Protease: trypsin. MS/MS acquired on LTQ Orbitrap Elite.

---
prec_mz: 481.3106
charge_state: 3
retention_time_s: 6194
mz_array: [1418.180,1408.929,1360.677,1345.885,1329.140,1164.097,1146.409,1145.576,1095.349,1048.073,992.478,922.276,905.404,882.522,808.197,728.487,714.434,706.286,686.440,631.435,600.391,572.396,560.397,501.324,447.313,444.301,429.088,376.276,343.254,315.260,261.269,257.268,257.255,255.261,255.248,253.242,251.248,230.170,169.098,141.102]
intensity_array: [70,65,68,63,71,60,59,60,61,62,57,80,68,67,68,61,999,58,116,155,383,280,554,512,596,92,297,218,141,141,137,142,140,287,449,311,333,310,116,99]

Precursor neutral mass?
1440.910 Da, i.e. (m/z − 1.00728) × 3.

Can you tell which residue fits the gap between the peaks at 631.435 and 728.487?
The residue matching the gap of 97.052 is proline (P), residue mass 97.053.

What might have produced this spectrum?
(tmt)-LTGVNPAIAK(tmt) [confident]

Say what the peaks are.
376.276  y1
447.313  y2
560.397  y3
631.435  y4
728.487  y5
343.254  b1
444.301  b2
501.324  b3
600.391  b4
714.434  b5
882.522  b7
315.260  a1
572.396  a4
686.440  a5
141.102  int PA-CO
169.098  int PA
230.170  whole tag

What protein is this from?
Uncharacterized protein (A0A3Q2G637), residues 33 to 42.

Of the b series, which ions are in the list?
b1, b2, b3, b4, b5 and b7.